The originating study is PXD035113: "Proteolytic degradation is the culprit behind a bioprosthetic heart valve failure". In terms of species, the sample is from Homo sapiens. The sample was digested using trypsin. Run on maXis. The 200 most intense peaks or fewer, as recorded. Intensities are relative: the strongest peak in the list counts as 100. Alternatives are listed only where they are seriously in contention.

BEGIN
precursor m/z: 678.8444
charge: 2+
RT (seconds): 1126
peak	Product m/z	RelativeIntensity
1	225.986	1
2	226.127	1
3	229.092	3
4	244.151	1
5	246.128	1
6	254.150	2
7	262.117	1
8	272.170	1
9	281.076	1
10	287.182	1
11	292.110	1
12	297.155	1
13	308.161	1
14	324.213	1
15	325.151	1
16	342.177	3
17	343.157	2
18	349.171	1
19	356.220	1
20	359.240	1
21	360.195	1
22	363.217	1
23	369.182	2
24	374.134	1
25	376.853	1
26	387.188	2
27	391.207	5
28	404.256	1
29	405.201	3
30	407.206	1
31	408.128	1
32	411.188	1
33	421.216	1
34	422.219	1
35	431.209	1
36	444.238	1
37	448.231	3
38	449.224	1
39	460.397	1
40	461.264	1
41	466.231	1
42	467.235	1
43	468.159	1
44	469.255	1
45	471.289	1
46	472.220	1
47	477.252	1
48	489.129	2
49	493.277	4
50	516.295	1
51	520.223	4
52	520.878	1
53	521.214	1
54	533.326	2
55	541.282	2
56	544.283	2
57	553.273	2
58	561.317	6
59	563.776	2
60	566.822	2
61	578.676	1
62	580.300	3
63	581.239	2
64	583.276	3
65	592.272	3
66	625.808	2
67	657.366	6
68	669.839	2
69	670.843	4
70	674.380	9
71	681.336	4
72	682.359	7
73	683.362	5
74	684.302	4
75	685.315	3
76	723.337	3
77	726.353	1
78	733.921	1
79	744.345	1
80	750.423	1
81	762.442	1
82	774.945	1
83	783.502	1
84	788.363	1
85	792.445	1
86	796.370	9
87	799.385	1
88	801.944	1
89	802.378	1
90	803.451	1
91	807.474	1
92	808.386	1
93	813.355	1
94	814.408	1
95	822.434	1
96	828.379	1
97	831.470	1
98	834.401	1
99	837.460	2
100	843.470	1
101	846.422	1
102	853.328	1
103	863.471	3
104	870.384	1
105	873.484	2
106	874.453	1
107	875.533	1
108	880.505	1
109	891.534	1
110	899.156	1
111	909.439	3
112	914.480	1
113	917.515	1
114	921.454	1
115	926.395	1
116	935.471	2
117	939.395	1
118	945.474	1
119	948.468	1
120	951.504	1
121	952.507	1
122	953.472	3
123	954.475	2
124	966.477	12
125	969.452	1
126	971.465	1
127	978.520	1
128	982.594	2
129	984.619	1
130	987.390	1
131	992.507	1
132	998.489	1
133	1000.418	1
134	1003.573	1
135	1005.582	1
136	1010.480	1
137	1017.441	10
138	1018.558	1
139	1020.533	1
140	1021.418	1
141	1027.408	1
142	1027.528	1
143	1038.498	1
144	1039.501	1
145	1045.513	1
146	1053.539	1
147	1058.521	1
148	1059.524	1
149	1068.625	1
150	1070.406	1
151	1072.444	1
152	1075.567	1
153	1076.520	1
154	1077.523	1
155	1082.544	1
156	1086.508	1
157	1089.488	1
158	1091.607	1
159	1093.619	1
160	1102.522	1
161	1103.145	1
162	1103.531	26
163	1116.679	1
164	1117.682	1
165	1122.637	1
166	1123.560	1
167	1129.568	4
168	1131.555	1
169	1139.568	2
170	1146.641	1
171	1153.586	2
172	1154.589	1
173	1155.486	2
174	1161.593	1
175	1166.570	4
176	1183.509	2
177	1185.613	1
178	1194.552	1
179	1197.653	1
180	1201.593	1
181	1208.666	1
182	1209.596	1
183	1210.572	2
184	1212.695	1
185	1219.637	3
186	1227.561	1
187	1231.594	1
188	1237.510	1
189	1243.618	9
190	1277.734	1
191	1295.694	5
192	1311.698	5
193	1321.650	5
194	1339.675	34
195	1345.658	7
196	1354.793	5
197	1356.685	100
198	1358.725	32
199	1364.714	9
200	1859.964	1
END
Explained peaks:
405.201,y3 +EEK
520.223,y4 +D
796.370,y6 +LY
966.477,y8 +GI
1103.531,y9 +H
254.150,b2 +(+26)-IN
391.207,b3 +H
448.231,b4 +G
561.317,b5 +I
837.460,b7 +LY
1210.572,b10 +DEE
387.188,y3-H2O
948.468,y8-H2O
1086.508,y9-NH3
431.209,b4-NH3
544.283,b5-NH3
657.366,b6-NH3
935.471,b8-NH3
363.217,a3
669.839,parent-H2O²⁺
1356.685,parent
Likeliest peptide: (+26)-INHGILYDEEK [probable, 85%]
Mods: an acetaldehyde adduct on the N-terminus; Cleavages seen: 7 of 10; Observed mass: 1355.674 Da